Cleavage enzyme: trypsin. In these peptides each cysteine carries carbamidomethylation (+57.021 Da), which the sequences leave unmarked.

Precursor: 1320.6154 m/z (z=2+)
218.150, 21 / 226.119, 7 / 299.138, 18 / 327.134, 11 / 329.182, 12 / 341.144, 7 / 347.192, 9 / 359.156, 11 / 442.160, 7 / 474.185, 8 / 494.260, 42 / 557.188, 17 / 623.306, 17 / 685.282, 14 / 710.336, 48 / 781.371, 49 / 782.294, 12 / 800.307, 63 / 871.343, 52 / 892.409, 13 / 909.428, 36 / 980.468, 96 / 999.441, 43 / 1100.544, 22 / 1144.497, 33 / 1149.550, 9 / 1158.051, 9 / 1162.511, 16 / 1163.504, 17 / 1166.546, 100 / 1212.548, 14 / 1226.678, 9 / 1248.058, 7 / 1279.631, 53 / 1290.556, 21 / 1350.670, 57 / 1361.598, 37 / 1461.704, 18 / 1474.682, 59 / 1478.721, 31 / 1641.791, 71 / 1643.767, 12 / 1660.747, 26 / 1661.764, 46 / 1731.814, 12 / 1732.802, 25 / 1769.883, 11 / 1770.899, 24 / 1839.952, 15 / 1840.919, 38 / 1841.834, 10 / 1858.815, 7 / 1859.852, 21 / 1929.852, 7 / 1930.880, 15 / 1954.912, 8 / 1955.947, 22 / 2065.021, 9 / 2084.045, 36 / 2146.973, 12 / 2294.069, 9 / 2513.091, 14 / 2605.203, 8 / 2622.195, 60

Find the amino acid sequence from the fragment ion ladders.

The precursor sits at m/z 1320.6154 with charge 2+, so the neutral mass is 2639.216 Da.

y ladder as read from the C-terminus, with water plus a proton (19.018) as the base:
y2 218.150: +199.132 = a gap (could be A + K, in either order)
y3 347.192: +129.042 = E
y4 494.260: +147.068 = F
y5 623.306: +129.046 = E
y6 710.336: +87.030 = S
y7 781.371: +71.035 = A
y8 909.428: +128.057 = Q
y9 980.468: +71.040 = A
y10 1166.546: +186.078 = W
y11 1279.631: +113.085 = L/I
y12 1350.670: +71.039 = A
y13 1478.721: +128.051 = Q
y14 1641.791: +163.070 = Y
y15 1769.883: +128.092 = K
y16 1840.919: +71.036 = A
y17 1955.947: +115.028 = D
y18 2084.045: +128.098 = K
Intact peptide (MH+) less the final y ion: 556.18 = an unresolved gap

Series: b; read from: N-terminus; start: a proton (1.007):
b2 327.134: +326.127 = a gap consistent with Y + Y
b3 442.160: +115.026 = D
b4 557.188: +115.028 = D
b5 685.282: +128.094 = K
b6 800.307: +115.025 = D
b7 871.343: +71.036 = A
b8 999.441: +128.098 = K
b9 1162.511: +163.070 = Y
b10 1290.556: +128.045 = Q
b11 1361.598: +71.042 = A
b12 1474.682: +113.084 = L/I
b14 1731.814: +257.132 = a gap (could be A + W, or E + K, or R + T, in either order)
b? 2146.973: +415.159 = an unresolved gap

These steps get as far as [326.127]DDKDAKYQALWAQASEFE[199.132], leaving the gaps open. Each L may be isoleucine.

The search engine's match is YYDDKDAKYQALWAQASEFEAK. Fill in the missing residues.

The gap of 326.127 is YY, calculated 326.127.
The gap of 199.132 is AK, calculated 199.132.
The peptide's calculated mass is 2639.218 Da.

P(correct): 0.99
Ions assigned: 218.150 (y2), 299.138 (a2), 327.134 (b2), 329.182 (y3-18), 347.192 (y3), 359.156 (int(DDK)), 442.160 (b3), 474.185 (int(DDKD)), 494.260 (y4), 557.188 (b4), 623.306 (y5), 685.282 (b5), 710.336 (y6), 781.371 (y7), 782.294 (b6-18), 800.307 (b6), 871.343 (b7), 892.409 (y8-17), 909.428 (y8), 980.468 (y9), 999.441 (b8), 1144.497 (b9-18), 1162.511 (b9), 1166.546 (y10), 1279.631 (y11), 1290.556 (b10), 1350.670 (y12), 1361.598 (b11), 1461.704 (y13-17), 1474.682 (b12), 1478.721 (y13), 1641.791 (y14), 1731.814 (b14), 1769.883 (y15), 1840.919 (y16), 1841.834 (b15-18), 1859.852 (b15), 1930.880 (b16), 1955.947 (y17), 2084.045 (y18), 2146.973 (b18)